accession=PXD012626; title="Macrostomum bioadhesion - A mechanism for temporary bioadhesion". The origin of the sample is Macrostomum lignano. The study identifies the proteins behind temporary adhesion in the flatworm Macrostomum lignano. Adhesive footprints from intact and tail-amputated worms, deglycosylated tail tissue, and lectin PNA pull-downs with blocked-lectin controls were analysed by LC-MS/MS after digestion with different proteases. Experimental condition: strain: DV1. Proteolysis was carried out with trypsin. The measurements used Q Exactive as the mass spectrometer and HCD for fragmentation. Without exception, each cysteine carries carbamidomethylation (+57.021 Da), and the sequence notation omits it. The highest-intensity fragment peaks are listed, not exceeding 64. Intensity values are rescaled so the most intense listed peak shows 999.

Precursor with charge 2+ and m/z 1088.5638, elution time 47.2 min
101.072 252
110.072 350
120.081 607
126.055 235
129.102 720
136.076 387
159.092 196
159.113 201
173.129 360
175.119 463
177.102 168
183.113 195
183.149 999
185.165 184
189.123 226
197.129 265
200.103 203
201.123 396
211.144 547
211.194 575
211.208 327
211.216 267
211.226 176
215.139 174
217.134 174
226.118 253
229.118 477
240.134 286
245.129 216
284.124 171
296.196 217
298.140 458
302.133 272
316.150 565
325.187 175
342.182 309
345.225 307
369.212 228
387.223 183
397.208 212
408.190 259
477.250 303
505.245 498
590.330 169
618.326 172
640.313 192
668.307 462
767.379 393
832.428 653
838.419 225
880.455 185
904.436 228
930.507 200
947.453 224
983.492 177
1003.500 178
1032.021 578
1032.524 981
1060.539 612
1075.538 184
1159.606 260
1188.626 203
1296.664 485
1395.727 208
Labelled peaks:
175.119 → y1+
590.330 → y5+
832.428 → y7+
947.453 → y8+
1060.539 → y9+
1159.606 → y10+
1296.664 → y11+
1395.727 → y12+
983.492 → y16++
1032.021 → y17++
211.144 → b2+
618.326 → b5+
880.455 → b7+
183.149 → a2+
342.182 → internal-PPF
408.190 → internal-PFY
505.245 → internal-PPFY
668.307 → internal-PPFYY
767.379 → internal-PPFYYV
101.072 → Q immonium
110.072 → H immonium
120.081 → F immonium
136.076 → Y immonium
1032.524 → y17++ M+1
Match: IPPFYYVHVLDQNTNVTR (99%)
Modifications: none | Chemical formula: C101H150N26O28 | Mass error: +0.8 ppm | Intensity explained: 49% | Backbone bonds with an ion: 11 of 17 | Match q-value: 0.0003 | Precursor neutral mass: 2175.113 Da | Order not shown by the fragments: P3-Y5, Q12-N13, T14-T17